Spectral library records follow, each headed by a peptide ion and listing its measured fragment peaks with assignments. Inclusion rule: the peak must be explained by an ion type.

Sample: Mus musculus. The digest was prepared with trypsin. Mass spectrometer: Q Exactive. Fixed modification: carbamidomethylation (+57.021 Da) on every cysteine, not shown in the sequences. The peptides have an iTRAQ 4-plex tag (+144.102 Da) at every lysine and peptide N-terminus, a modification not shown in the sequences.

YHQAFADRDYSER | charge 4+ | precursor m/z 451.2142
> 101.071:25 = imm. Q
> 110.072:46 = imm. H
> 112.087:10 = imm. R-NH3
> 120.081:100 = imm. F
> 136.076:18 = imm. Y
> 145.109:29 = intact tag
> 158.093:17 = y1-NH3
> 175.119:78 = y1
> 191.118:30 = internal AF-CO
> 217.082:6 = internal SE
> 219.113:13 = internal AF
> 223.120:25 = b2^2+
> 278.636:7 = b3-NH3^2+
> 280.178:8 = a1
> 287.149:37 = b3^2+
> 304.162:7 = y2
> 308.173:28 = b1
> 314.154:7 = b4-NH3^2+
> 322.668:8 = b4^2+
> 374.167:6 = y3-NH3
> 391.194:22 = y3
> 404.683:7 = y6-NH3^2+
> 413.197:32 = y6^2+
> 417.237:13 = a2
> 445.232:34 = b2
> 458.200:7 = internal ADRD
> 470.710:8 = y7^2+
> 506.229:34 = y8^2+
> 537.229:7 = y4-NH3
> 554.258:45 = y4
> 573.291:6 = b3
> 579.763:32 = y9^2+
> 615.282:20 = y10^2+
> 651.275:7 = y5-H2O
> 669.285:26 = y5
> 670.799:7 = y11-NH3^2+
> 808.360:8 = y6-NH3
> 923.387:13 = y7-NH3
> 994.425:14 = y8-NH3
Probability correct: 0.99

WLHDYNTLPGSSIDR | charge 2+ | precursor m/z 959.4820
> 110.071:14 = imm. H
> 112.087:6 = imm. R-NH3
> 145.108:29 = intact tag
> 157.108:4 = y1-H2O
> 158.092:17 = y1-NH3
> 175.119:100 = y1
> 242.113:4 = internal PGS
> 273.119:6 = y2-NH3
> 303.193:6 = a1
> 329.145:6 = internal PGSS
> 331.188:37 = b1
> 366.176:7 = internal LHD
> 444.272:9 = b2
> 553.335:5 = a3
> 557.258:8 = internal PGSSID
> 581.332:6 = b3
> 671.337:10 = b10^2+
> 696.359:15 = b4
> 714.342:12 = y7-NH3
> 731.368:33 = y7
> 844.453:9 = y8
> 945.495:6 = y9
> 973.467:6 = b6
> 1059.536:7 = y10
> 1222.605:26 = y11
> 1337.631:13 = y12
> 1474.692:7 = y13
> 1587.780:5 = y14
Probability correct: 0.99

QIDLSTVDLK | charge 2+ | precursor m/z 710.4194
> 145.108:27 = intact tag
> 201.123:3 = internal LS
> 229.118:3 = internal ID
> 245.172:10 = a1
> 273.168:45 = b1
> 291.215:60 = y1
> 316.150:3 = internal DLS
> 386.251:10 = b2
> 404.299:100 = y2
> 484.252:8 = b3-NH3
> 501.279:54 = b3
> 519.325:22 = y3
> 586.367:3 = a4
> 614.364:16 = b4
> 618.396:8 = y4
> 683.385:7 = b5-H2O
> 701.399:5 = b5
> 701.906:9 = precursor-NH3^2+
> 719.443:10 = y5
> 784.434:6 = b6-H2O
> 806.475:16 = y6
> 919.558:15 = y7
> 999.515:4 = b8-NH3
> 1016.539:11 = b8
> 1034.584:14 = y8
> 1147.669:10 = y9
Probability correct: 0.99